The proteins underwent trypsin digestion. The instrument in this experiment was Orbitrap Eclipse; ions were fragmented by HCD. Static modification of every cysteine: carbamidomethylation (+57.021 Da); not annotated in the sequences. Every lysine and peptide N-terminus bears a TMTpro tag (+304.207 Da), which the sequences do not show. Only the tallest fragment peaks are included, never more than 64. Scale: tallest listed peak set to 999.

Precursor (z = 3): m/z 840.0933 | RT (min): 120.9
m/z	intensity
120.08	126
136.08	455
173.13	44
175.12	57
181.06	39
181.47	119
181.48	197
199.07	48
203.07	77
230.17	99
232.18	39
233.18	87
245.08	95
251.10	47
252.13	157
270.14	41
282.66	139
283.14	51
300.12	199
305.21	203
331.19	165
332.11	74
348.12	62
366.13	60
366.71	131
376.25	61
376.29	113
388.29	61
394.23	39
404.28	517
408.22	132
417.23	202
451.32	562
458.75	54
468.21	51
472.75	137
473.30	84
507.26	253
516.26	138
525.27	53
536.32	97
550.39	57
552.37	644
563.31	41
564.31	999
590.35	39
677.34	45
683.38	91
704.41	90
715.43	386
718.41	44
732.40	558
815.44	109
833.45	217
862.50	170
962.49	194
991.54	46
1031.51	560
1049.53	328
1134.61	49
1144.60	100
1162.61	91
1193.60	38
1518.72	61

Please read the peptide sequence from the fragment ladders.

Precursor (3+) at m/z 840.0933: neutral mass 2517.258 Da.

y-ion series, C-terminus onward, starting at 19.018 (water plus a proton):
y1 451.32: +432.30 = K(+304.21)
y2 552.37: +101.05 = T
y3 715.43: +163.06 = Y
y4 862.50: +147.07 = F
y5 991.54: +129.04 = E
y7 1193.60: +202.06 = a gap, perhaps A + M, or D + S
Spacing between the final y ion and MH+: 1324.67 = a gap that this step does not resolve

Start at 1.007 (a proton) and follow the b series from the N-terminus:
b1 404.28: +403.27 = V with the terminal +304.21
b2 564.31: +160.03 = C(+57.02)
b4 732.40: +168.09 = a gap, perhaps A + P
b5 833.45: +101.05 = T
b6 962.49: +129.04 = E
b7 1049.53: +87.04 = S
b8 1162.61: +113.08 = L/I

From b 1162.61, y 1193.60 and the neutral mass: 163.06 = Y

Putting the steps together: VC[168.09]TESLY[202.06]EFYTK. This is not a full sequence. Any L could be I.

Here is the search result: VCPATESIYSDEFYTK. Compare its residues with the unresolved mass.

168.09 Da is PA, whose residues add up to 168.090.
202.06 Da is SD, whose residues add up to 202.059.
Peptide mass: 2517.259 Da (calculated).

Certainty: confident
Peak identities: 564.31 (b2), 552.37 (y2), 451.32 (y1), 1031.51 (b7-H2O), 732.40 (b4), 404.28 (b1), 136.08 (immonium Y), 715.43 (y3), 1049.53 (b7), 833.45 (b5), 305.21 (intact tag), 962.49 (b6), 862.50 (y4), 252.13 (internal PAT-H2O), 120.08 (immonium F), 376.29 (a1), 815.44 (b5-H2O), 1144.60 (b8-H2O), 536.32 (a2), 245.08 (internal DE), 1162.61 (b8), 704.41 (a4), 203.07 (internal SD), 332.11 (internal SDE), 348.12 (internal YSD-H2O), 366.13 (internal YSD), 1134.61 (a8), 251.10 (internal YS), 991.54 (y5), 270.14 (internal PAT), 1193.60 (y7)